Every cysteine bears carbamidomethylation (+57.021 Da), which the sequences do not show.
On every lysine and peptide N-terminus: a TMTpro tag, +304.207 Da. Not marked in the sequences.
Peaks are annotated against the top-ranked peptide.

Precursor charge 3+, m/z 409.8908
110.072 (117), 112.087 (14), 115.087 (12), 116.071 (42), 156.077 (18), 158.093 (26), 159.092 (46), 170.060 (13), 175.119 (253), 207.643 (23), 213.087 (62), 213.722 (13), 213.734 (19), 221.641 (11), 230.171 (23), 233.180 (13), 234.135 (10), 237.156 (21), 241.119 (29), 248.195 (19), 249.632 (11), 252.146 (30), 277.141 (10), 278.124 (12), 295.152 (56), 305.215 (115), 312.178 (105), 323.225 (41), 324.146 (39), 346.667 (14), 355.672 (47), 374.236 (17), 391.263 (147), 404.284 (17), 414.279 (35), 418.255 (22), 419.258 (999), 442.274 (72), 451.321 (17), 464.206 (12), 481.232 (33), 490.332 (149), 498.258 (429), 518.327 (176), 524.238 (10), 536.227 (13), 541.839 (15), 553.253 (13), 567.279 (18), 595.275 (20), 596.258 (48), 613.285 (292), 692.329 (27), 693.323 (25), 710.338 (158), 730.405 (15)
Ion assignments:
419.26 b1
498.26 y3
613.29 y4
175.12 y1
518.33 b2
710.34 y5
490.33 a2
391.26 a1
110.07 H immonium
305.22 tag ion
312.18 y2
213.09 internal-PN(deam)
295.15 y2-NH3
596.26 y4-NH3
355.67 y5^2
159.09 W immonium
324.15 internal-WH
481.23 y3-NH3
241.12 y3-NH3^2
158.09 y1-NH3
595.28 y4-H2O
730.41 b4
112.09 R-NH3 immonium
536.23 internal-PN(deam)WH
249.63 y3^2
Shortlist:
1. NVPN(deam)WHR, almost certain
Modifications: deamidation on N4
Theoretical neutral mass: 1226.6481 Da
Mass error: +2.0 ppm
Explained intensity: 84%
Backbone bonds with an ion: 6 of 6
Measured neutral mass: 1226.651 Da
Stretches of unproven order: none

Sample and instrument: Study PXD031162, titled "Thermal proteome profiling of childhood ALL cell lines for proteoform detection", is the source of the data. Material from Homo sapiens was analysed. Conditions of this sample: material: cells; health: childhood B cell precursor acute lymphoblastic leukemia; extract: soluble protein after heat treatment; fraction: 55. Digest: trypsin. Which instrument and fragmentation? Q Exactive HF and HCD.